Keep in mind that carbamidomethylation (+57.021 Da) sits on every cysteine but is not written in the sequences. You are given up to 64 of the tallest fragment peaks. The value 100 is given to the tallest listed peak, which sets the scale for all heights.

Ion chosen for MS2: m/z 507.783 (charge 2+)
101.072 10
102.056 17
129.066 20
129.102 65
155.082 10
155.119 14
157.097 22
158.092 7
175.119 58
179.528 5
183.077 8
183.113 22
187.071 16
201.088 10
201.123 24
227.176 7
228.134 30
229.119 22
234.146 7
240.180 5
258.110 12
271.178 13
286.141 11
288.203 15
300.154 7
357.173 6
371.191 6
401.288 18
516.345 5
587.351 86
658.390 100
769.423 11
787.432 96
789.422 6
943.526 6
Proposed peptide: AGVEAGEIIR, probability 99%
Monoisotopic mass: 1013.5506 Da; Intensity explained: 90%; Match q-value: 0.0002; From protein: Large ribosomal subunit protein uL3 (rplC, Q0K619); Protein's organism: Cupriavidus necator; Precursor neutral mass: 1013.551 Da
Marked peaks: y(1) at 175.12, y(2) at 288.20, y(3) at 401.29, y(5) at 587.35, y(6) at 658.39, y(7) at 787.43, y(9) at 943.53, b(2) at 129.07, b(3) at 228.13, b(4) at 357.17, y(1)-NH3 at 158.09, y(2)-NH3 at 271.18, y(7)-H2O at 769.42, a(2) at 101.07, int(GV-CO) at 129.10, int(GV) at 157.10, int(EA-H2O) at 183.08, int(GE) at 187.07, int(EA) at 201.09, int(VE-CO) at 201.12, int(II) at 227.18, int(VE) at 229.12, int(EAG) at 258.11, int(GVE) at 286.14, int(VEA) at 300.15, int(AGEI) at 371.19, immonium E at 102.06

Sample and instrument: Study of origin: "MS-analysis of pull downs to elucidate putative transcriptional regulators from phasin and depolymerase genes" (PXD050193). Sample from Cupriavidus necator H16. Conditions of this sample: strain: Re2058/pCB113 (derived from H16); material: promoter pull-down eluate from crude protein extract; medium: mineral salts medium with canola oil and urea; treatment: promoter DNA pull-down. The digesting enzyme was trypsin. The instrument in this experiment was Q Exactive HF. Charge deconvolution was applied to those fragments whose charge was readable.